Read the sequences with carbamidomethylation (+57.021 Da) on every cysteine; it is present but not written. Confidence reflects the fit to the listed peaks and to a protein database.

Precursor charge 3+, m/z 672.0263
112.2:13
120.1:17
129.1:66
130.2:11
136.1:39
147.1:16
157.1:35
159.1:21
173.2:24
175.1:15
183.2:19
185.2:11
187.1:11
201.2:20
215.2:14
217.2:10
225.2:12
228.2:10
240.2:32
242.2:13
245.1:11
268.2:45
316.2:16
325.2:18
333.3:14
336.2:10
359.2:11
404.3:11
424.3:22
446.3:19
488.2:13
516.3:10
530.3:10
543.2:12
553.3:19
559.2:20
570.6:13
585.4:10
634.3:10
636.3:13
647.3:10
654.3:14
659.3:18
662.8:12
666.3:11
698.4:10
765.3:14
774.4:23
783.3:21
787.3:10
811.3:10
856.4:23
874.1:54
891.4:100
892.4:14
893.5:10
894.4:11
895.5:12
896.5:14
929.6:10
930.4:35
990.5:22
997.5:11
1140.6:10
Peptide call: [+26.0157]-IQGVETELKVPFNEAWK (prob. 90%)
Theoretical neutral mass: 2013.0571 Da | Share of listed intensity explained: 52% | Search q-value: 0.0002 | Neutral mass: 2013.057 Da
Peak assignments:
891.4	y7
129.1	y1-H2O
874.1	y15++
268.2	b2
240.2	a2
424.3	b4
990.5	y8
783.3	b7
159.1	W immonium
553.3	b5
446.3	y7++
325.2	b3
120.1	F immonium
147.1	y1
316.2	y2-NH3
765.3	b7-H2O
896.5	b8
892.4	y7 isotope
333.3	y2
654.3	b6
112.2	a1
636.3	b6-H2O
666.3	p-H2O+++
404.3	y3
647.3	y5

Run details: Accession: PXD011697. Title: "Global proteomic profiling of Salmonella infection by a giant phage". Sample organism: Salmonella phage SPN3US. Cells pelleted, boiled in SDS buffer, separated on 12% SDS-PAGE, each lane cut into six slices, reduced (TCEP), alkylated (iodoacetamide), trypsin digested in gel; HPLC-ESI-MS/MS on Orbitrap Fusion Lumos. Sample conditions: material: cells; medium: M9CA medium with glucose. Protease for the digest: trypsin. The mass spectrometer was Orbitrap Fusion Lumos. Fragment tolerance: 0.5 m/z.